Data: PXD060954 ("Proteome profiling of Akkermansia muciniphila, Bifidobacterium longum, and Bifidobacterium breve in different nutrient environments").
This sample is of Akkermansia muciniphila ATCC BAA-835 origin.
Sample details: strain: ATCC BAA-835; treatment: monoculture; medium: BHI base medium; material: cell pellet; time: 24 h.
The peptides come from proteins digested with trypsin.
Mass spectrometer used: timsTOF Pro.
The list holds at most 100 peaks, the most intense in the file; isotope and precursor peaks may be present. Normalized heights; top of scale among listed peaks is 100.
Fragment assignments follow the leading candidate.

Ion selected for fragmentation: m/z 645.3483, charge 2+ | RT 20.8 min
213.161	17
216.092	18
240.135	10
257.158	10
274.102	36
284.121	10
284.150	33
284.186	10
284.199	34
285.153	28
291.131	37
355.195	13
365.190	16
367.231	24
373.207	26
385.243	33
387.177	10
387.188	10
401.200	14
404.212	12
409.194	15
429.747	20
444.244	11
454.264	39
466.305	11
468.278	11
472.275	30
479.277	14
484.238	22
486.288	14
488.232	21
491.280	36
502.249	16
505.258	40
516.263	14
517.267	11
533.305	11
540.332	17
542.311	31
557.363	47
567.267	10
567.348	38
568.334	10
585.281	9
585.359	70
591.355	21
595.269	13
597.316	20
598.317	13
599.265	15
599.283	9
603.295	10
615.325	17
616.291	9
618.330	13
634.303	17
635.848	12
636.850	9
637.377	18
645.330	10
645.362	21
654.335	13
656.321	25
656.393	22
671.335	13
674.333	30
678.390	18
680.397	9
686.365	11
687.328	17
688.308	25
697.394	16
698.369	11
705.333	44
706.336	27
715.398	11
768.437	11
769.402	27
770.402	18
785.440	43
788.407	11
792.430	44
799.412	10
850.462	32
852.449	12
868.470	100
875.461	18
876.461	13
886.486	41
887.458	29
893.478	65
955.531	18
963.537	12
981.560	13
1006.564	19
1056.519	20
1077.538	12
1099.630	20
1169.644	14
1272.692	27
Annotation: 291.131 = y3 +TNG, 404.212 = y4 +L, 505.258 = y5 +T, 634.303 = y6 +E, 705.333 = y7 +A, 1077.538 = y11, 213.161 = b2 +LV, 284.199 = b3 +A, 385.243 = b4 +T, 472.275 = b5 +S, 585.359 = b6 +I, 656.393 = b7 +A, 785.440 = b8 +E, 886.486 = b9 +T, 274.102 = y3-NH3, 387.188 = y4-NH3, 488.232 = y5-NH3, 616.291 = y6-H2O, 687.328 = y7-H2O, 688.308 = y7-NH3, 887.458 = y9-H2O, 367.231 = b4-H2O, 454.264 = b5-H2O, 567.348 = b6-H2O, 868.470 = b9-H2O, 981.560 = b10-H2O, 557.363 = a6, 373.207 = internal ATSI, 401.200 = internal SIAE, 706.336 = y7+i
Possible sequences:
1. LVATSIAETLTNG, probability 99%
PTMs: none
Chemical formula: C55H96N14O21
Theoretical neutral mass: 1288.6874 Da
Backbone bonds with an ion: 9 of 12
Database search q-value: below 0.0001
Source protein: Lipopolysaccharide-assembly (Amuc_0609, B2UPG9)
Protein positions: 159-171
Organism: Akkermansia muciniphila
Neutral mass: 1288.682 Da